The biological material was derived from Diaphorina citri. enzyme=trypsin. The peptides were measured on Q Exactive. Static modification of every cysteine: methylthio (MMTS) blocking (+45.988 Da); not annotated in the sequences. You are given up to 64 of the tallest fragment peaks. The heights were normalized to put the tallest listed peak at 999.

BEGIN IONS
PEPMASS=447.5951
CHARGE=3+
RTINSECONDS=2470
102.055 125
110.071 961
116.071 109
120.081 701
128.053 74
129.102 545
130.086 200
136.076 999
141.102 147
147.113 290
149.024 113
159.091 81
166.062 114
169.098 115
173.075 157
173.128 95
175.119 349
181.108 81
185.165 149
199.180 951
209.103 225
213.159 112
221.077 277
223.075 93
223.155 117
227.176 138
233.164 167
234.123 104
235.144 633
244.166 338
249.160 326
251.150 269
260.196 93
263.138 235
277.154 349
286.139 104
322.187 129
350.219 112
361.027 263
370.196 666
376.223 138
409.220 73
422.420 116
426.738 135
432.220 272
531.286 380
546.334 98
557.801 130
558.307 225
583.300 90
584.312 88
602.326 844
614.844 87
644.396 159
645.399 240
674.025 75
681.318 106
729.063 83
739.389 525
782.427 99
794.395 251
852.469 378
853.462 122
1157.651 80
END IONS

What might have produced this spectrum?
- ILYVLHAVGAER, almost certain, 99%

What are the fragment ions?
175.119  y1 +R
432.220  y4 +GAE
531.286  y5 +V
602.326  y6 +A
739.389  y7 +H
370.196  y7^2
852.469  y8 +L
426.738  y8^2
557.801  y10^2 +YV
227.176  b2 +IL
584.312  y6-H2O
199.180  a2
181.108  int HA-CO
185.165  int VL-CO
209.103  int HA
213.159  int VL
223.155  int LH-CO
235.144  int YV-CO
249.160  int LY-CO
251.150  int LH
263.138  int YV
277.154  int LY
322.187  int LHA
350.219  int VLH
376.223  int LYV
102.055  imm. E
110.071  imm. H
136.076  imm. Y

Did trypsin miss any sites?
Count: 0.

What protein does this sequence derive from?
85/88 kDa calcium-independent phospholipase A2-like (LOC103507537, A0A3Q0IPD4), residues 46 to 57.

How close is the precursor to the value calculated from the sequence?
m/z (calc) = 447.5943; error = +1.7 ppm.

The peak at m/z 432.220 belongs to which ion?
mz=432.220; ion=y4; description=the last 4 residues (GAER), charge 1+